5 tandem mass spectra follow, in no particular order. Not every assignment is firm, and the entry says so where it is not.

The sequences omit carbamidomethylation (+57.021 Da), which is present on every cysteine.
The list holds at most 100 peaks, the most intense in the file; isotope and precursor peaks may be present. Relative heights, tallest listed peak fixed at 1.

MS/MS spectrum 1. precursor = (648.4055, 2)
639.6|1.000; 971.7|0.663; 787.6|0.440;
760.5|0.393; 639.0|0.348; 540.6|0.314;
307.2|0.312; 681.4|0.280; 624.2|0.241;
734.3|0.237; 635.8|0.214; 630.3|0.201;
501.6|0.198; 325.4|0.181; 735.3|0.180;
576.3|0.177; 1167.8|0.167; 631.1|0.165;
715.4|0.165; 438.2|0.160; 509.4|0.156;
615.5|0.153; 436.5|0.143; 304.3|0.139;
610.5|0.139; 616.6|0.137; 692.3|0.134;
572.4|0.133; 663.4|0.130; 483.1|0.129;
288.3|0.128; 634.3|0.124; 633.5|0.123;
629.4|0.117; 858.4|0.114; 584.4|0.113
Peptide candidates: {"KPVIAGDTLIIR": "probable"}
Interpreted peaks: 288.3 is y2, 615.5 is y5, 787.6 is y7, 858.4 is y8, 971.7 is y9, 1167.8 is y11, 584.4 is y11(2+), 325.4 is b3, 438.2 is b4, 509.4 is b5, 681.4 is b7, 307.2 is b3-H2O, 663.4 is b7-H2O, 639.6 is prec-H2O(2+)

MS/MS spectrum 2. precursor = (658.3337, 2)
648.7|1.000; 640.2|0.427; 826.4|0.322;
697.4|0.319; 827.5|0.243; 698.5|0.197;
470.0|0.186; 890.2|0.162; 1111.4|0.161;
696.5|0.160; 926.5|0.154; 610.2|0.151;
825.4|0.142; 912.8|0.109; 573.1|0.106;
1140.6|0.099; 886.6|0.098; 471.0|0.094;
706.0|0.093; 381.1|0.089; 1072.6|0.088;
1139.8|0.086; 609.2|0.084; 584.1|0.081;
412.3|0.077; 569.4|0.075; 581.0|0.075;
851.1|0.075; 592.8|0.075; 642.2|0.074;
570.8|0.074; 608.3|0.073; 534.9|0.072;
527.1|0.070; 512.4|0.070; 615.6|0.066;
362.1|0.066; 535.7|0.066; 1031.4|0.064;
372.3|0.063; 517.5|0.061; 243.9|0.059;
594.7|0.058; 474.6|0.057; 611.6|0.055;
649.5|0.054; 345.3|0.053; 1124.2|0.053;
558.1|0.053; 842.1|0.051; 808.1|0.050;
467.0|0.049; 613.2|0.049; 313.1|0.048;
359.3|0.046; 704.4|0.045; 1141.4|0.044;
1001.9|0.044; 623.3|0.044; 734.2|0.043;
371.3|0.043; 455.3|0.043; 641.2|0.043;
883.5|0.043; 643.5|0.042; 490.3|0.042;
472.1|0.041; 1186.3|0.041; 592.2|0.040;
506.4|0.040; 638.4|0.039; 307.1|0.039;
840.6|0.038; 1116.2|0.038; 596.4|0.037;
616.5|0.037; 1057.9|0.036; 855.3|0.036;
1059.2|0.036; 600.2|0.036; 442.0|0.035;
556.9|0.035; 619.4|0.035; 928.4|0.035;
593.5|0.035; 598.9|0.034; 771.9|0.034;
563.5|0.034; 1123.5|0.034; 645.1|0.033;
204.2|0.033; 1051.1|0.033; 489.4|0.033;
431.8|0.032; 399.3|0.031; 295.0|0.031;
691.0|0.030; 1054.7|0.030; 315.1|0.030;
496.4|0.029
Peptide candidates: no peptide assigned

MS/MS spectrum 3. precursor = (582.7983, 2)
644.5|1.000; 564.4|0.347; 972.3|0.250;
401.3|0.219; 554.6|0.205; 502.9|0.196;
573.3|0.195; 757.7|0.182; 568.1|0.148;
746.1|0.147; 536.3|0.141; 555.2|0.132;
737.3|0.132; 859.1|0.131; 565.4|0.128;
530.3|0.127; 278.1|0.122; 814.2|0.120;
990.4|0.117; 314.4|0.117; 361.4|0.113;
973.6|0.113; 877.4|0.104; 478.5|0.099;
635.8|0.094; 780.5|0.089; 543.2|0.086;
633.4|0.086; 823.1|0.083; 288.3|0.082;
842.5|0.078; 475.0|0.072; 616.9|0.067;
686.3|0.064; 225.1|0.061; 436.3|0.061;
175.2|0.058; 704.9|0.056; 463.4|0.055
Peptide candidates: {"EDYINELIR": "probable"}
Interpreted peaks: 175.2 is y1, 288.3 is y2, 401.3 is y3, 530.3 is y4, 644.5 is y5, 757.7 is y6, 877.4 is b7, 990.4 is b8, 973.6 is b8-NH3

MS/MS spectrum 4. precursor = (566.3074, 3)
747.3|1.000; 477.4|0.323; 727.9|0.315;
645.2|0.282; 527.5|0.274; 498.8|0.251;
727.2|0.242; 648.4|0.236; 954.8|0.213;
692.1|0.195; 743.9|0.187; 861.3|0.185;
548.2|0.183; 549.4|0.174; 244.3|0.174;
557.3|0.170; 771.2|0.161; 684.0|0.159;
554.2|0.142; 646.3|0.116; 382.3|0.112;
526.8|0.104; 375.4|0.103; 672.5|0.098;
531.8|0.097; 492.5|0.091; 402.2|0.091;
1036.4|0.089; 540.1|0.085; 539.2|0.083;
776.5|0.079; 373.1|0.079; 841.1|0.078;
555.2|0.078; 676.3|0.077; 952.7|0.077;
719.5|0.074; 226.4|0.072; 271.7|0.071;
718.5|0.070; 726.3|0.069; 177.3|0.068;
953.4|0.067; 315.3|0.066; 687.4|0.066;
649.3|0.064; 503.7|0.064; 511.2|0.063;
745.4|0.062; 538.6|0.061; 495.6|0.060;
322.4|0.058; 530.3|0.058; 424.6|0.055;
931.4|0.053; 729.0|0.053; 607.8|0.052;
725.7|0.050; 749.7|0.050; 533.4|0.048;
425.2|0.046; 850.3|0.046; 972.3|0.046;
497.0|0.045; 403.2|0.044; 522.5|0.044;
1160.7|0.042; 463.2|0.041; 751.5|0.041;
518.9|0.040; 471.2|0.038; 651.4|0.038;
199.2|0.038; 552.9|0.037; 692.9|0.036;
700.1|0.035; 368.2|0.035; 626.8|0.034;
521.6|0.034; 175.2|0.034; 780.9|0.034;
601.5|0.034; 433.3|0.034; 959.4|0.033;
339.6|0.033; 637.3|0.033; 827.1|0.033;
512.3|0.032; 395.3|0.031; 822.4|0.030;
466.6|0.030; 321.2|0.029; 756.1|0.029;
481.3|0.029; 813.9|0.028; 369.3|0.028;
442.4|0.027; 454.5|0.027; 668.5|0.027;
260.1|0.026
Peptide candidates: {"GFPRPAVDLVDQSAPK": "probable"}
Interpreted peaks: 244.3 is y2, 402.2 is y4, 530.3 is y5, 645.2 is y6, 972.3 is y9, 747.3 is y14(2+), 953.4 is b9, 477.4 is b9(2+), 526.8 is b10(2+), 648.4 is b12(2+), 692.1 is b13(2+), 726.3 is y7-H2O, 727.2 is b14(2+) or y7-NH3, 646.3 is y6 M+1

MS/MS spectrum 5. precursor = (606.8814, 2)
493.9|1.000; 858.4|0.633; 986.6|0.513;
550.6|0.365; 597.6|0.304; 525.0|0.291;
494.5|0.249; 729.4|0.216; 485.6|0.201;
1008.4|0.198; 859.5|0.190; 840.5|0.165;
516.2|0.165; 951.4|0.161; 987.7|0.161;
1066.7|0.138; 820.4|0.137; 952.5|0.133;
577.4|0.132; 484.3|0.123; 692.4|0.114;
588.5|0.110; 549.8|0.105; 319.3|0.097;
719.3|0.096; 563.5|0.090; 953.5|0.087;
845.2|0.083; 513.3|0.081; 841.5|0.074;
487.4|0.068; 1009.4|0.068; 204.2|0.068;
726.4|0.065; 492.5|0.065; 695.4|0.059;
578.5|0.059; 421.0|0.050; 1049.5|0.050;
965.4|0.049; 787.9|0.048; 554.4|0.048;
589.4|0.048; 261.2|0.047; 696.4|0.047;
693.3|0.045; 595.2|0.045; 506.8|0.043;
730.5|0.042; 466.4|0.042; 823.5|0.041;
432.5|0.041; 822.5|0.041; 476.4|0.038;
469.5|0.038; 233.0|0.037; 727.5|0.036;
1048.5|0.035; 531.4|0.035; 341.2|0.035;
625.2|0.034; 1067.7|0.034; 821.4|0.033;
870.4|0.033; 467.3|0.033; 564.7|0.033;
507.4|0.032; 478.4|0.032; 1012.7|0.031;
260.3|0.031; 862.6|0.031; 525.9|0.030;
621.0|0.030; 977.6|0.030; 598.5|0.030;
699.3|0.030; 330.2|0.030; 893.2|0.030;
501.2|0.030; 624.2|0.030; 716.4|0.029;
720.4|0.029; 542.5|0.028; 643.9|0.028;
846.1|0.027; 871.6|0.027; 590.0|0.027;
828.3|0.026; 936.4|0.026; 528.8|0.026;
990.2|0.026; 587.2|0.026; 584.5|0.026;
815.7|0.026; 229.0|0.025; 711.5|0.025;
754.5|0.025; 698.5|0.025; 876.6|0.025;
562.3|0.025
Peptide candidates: {"ILKEEINLLK": "confident"}
Interpreted peaks: 487.4 is y4, 729.4 is y6, 858.4 is y7, 986.6 is y8, 493.9 is y8(2+), 550.6 is y9(2+), 484.3 is b4, 726.4 is b6, 840.5 is b7, 1066.7 is b9, 711.5 is y6-H2O, 466.4 is b4-H2O, 595.2 is b5-H2O, 822.5 is b7-H2O, 1048.5 is b9-H2O, 597.6 is prec-H2O(2+), 727.5 is b6 M+1, 730.5 is y6 M+1, 859.5 is y7 M+1, 987.7 is y8 M+1, 1067.7 is b9 M+1

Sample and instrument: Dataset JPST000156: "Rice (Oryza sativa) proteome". Sampled organism(s): Oryza sativa. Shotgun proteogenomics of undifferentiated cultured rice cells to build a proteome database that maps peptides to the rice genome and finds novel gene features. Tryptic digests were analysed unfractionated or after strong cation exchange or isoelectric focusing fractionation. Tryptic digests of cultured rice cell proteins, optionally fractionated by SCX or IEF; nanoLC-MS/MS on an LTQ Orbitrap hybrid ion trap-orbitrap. Proteins were cut into peptides with trypsin. Instrument of acquisition: LTQ Orbitrap. Expect fragment mass errors of up to 0.5 m/z.